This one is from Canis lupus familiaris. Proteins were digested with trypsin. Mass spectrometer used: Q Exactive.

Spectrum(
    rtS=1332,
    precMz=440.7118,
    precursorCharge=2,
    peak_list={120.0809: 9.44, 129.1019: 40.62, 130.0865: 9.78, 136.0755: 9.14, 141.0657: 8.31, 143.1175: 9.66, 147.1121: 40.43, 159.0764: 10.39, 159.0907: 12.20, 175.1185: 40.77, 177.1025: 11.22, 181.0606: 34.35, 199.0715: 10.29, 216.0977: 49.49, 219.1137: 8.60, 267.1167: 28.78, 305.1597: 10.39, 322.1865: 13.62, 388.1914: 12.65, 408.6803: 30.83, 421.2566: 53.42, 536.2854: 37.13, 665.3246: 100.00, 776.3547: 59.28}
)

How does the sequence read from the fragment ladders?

Precursor m/z = 440.7118, charge = 2+, neutral mass = 879.409 Da.

y series | from C-terminus | start H2O + H+ (19.018):
y1 175.1185: +156.1007 = R
y2 322.1865: +147.0680 = F
y3 421.2566: +99.0701 = V
y4 536.2854: +115.0288 = D
y5 665.3246: +129.0392 = E
Taking the last y ion from MH+ leaves 215.09 = a gap consistent with N + T, or Q + S

What the steps support is <215.09>EDVFR; they leave the rest open.

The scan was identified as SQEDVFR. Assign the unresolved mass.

Gap 215.09 -> SQ (215.091)
Peptide mass: 879.409 Da (calculated).

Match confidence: confident, 99%
Marked peaks:
120.08: F immonium
175.12: y1
199.07: b2-NH3
216.10: b2
305.16: y2-NH3
322.19: y2
388.19: y6-H2O++
421.26: y3
536.29: y4
665.32: y5
776.35: y6-NH3